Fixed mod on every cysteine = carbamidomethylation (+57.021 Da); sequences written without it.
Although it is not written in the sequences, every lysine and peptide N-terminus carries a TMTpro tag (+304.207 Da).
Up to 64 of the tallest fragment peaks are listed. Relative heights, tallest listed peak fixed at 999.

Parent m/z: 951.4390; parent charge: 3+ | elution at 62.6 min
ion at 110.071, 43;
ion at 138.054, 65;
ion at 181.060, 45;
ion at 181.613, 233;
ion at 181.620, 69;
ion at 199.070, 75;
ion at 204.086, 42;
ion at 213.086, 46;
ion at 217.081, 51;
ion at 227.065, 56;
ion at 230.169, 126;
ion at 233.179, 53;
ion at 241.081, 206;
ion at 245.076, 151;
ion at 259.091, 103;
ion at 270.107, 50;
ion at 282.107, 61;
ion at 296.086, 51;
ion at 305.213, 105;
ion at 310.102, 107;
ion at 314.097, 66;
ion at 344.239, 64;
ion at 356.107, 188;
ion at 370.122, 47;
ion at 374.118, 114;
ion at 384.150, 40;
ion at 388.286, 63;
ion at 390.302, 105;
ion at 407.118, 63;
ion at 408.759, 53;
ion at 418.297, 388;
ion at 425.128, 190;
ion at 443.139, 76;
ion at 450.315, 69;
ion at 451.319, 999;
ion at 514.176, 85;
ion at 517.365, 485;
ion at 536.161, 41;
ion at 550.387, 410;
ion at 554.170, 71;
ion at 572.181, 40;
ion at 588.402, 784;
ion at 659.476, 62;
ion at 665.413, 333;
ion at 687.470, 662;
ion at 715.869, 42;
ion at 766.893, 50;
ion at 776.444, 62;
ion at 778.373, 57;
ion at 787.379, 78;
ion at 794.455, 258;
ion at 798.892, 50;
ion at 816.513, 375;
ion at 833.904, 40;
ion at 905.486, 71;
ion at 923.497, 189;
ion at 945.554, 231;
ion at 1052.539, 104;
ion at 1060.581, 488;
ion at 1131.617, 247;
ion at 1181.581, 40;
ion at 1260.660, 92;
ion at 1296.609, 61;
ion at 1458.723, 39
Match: LVAVEEDAES[Phospho]EDEEEEDVK
ID confidence: very high
PTMs: phosphorylation on S10 | Elemental formula: C104[13C]14H189N22[15N]4O52P | Calculated mass: 2851.3033 Da | Explained intensity: 76% | Bond coverage: 17 of 18 | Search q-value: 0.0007 | From protein: Nucleophosmin (NPM1, P06748) | Position in protein: 116-134 | Organism: Homo sapiens | Cleavage: one end was not made by the enzyme
Peak labels: int. ED-CO at 217.081 | int. ED-H2O at 227.065 | int. EE-H2O at 241.081 | int. ED at 245.076 | int. EE at 259.091 | tag ion at 305.213 | int. EED-H2O at 356.107 | int. EED at 374.118 | a1 at 390.302 | b1 at 418.297 | y1 at 451.319 | b2 at 517.365 | y2 at 550.387 | b3 at 588.402 | a4 at 659.476 | y3 at 665.413 | b4 at 687.470 | y4-H2O at 776.444 | y4 at 794.455 | b5 at 816.513 | y5-H2O at 905.486 | y5 at 923.497 | b6 at 945.554 | y6 at 1052.539 | b7 at 1060.581 | b8 at 1131.617 | y7 at 1181.581 | b9 at 1260.660 | y8 at 1296.609 | b11-H3PO4 at 1458.723

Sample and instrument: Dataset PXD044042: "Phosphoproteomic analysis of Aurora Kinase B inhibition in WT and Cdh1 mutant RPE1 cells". The sample is from Homo sapiens. The sample: strain: RPE1; material: cells; tmt mix: wild type and Cdh1 mutant, barasertib and untreated. Protein cleavage by trypsin. Peptides were fragmented with HCD and the spectra were recorded on Orbitrap Eclipse.